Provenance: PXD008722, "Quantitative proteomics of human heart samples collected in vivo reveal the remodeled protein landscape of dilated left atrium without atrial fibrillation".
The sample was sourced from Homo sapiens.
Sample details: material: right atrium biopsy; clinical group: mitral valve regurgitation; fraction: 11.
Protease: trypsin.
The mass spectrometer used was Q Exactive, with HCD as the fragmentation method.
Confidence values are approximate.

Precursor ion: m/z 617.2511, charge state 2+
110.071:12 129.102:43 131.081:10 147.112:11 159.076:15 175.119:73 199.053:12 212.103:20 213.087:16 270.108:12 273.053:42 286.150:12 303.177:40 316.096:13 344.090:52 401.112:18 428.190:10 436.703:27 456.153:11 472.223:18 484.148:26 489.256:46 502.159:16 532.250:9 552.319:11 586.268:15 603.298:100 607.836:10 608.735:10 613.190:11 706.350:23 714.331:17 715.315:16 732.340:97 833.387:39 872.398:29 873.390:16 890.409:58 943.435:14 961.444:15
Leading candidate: C(pyrocam)EAGTENWQR
Assignment confidence: moderate, 75%
Could also be: another sequence or form (very low, 25%)
Precursor neutral mass: 1232.488 Da
Ions assigned:
* 131.081 = GT-CO internal
* 159.076 = GT internal
* 175.119 = y1
* 273.053 = b2
* 286.150 = y2-NH3
* 303.177 = y2
* 316.096 = a3
* 344.090 = b3
* 401.112 = b4
* 436.703 = y7-H2O++
* 484.148 = b5-H2O
* 489.256 = y3
* 502.159 = b5
* 586.268 = y4-NH3
* 603.298 = y4
* 608.735 = p-NH3++
* 613.190 = b6-H2O
* 714.331 = y5-H2O
* 715.315 = y5-NH3
* 732.340 = y5
* 833.387 = y6
* 872.398 = y7-H2O
* 873.390 = y7-NH3
* 890.409 = y7
* 943.435 = y8-H2O
* 961.444 = y8